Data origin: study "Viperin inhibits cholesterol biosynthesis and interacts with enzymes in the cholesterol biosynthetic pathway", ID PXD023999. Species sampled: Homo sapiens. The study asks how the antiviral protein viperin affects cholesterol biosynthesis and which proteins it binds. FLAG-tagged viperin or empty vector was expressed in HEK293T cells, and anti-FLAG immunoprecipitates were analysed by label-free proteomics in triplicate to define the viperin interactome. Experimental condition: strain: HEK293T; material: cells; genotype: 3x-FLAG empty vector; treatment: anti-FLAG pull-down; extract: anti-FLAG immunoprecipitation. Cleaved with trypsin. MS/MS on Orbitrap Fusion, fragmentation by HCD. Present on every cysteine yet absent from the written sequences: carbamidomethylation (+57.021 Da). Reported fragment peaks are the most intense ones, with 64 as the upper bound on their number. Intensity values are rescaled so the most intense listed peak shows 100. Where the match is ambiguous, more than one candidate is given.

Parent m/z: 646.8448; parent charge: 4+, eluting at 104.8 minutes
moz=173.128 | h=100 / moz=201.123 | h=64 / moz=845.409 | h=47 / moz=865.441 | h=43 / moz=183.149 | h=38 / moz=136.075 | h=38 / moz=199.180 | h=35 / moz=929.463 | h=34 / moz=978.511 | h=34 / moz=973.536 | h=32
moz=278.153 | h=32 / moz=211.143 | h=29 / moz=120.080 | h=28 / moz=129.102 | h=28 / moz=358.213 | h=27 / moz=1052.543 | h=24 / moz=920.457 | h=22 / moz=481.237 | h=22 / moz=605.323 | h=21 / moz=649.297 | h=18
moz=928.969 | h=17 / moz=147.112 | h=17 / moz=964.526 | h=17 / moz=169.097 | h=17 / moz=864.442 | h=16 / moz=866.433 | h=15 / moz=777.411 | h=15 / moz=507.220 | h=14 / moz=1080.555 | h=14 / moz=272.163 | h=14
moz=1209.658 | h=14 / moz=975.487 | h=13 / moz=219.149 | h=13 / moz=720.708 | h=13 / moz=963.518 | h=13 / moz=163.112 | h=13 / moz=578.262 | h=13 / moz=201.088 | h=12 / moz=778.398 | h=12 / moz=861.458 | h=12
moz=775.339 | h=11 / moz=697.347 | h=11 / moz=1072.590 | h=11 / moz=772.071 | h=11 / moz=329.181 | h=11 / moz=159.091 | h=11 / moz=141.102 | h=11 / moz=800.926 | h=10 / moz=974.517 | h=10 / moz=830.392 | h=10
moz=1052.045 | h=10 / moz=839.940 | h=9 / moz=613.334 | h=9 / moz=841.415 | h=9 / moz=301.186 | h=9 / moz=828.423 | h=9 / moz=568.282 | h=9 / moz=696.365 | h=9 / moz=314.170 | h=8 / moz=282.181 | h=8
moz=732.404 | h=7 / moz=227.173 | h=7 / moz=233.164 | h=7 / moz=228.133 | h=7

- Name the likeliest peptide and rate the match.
  SIAPLFVQENYIHVKPVAAGGDMK
Confidence: secure, 99%
Other contenders: none

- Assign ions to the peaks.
    173.13 a2
  201.12 b2
  845.41 y9
  183.15 internal PL-CO
  136.08 immonium Y
  929.46 y17^2+i
  978.51 y18^2
  278.15 y2
  211.14 internal PL
  120.08 immonium F
  129.10 y1-H2O
  358.21 internal PLF
  920.46 y17-NH3^2
  605.32 y12^2
  649.30 y7
  928.97 y17^2
  147.11 y1
  169.10 internal AP
  507.22 y5
  272.16 b3
  1209.66 y12
  578.26 y6
  861.46 b15-H2O^2
  1072.59 y11
  141.10 internal AP-CO
  1052.05 y19^2
  282.18 internal IAP
  228.13 internal VQ

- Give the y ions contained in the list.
  y1, y2, y5, y6, y7, y9, y11, y12, y17, y18 and y19.

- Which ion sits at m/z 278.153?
  That peak, m/z 278.153, is y2: the last 2 residues (MK), charge 1+.

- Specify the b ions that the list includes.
  b2 and b3.